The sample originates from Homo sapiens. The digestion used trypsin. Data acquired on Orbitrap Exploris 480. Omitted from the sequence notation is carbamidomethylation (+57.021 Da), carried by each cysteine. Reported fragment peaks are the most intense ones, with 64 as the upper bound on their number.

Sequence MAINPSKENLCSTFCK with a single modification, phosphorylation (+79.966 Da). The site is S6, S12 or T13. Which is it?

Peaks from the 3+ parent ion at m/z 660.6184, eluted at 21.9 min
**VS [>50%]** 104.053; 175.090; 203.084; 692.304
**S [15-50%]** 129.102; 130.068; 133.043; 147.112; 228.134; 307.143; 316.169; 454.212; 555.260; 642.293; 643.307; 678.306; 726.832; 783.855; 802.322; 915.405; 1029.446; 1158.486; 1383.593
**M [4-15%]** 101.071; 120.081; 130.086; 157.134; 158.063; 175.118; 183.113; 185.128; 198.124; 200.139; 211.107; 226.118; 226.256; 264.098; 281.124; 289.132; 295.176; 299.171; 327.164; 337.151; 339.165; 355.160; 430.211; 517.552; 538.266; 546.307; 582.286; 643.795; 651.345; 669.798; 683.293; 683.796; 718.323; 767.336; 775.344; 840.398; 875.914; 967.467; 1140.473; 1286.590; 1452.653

S6 carries the modification: MAINPS[Phospho]KENLCSTFCK. Ion(s) y5 at 642.293, y6 at 802.322 and y8 at 1029.446: match for S6, no match for S12. The assignment to S6 agrees with y5 at 642.293, y6 at 802.322 and y8 at 1029.446, while the assignment to T13 does not.

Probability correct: 99%
Marked peaks: 147.112 y1; 307.143 y2; 454.212 y3; 555.260 y4; 642.293 y5; 802.322 y6; 915.405 y7; 1029.446 y8; 1158.486 y9; 1286.590 y10; 643.795 y10^2; 203.084 b2; 316.169 b3; 430.211 b4; 129.102 y1-18; 130.086 y1-17; 289.132 y2-18; 1140.473 y9-18; 678.306 y11-98^2; 1452.653 y12-98; 726.832 y12-98^2; 783.855 y13-98^2; 840.398 y14-98^2; 875.914 y15-98^2; 967.467 b9-98; 175.090 a2; 157.134 AI-28 internal; 185.128 AI internal; 200.139 IN-28 internal; 228.134 IN internal; 299.171 AIN internal; 104.053 immonium M; 120.081 immonium F; 133.043 immonium C(cam)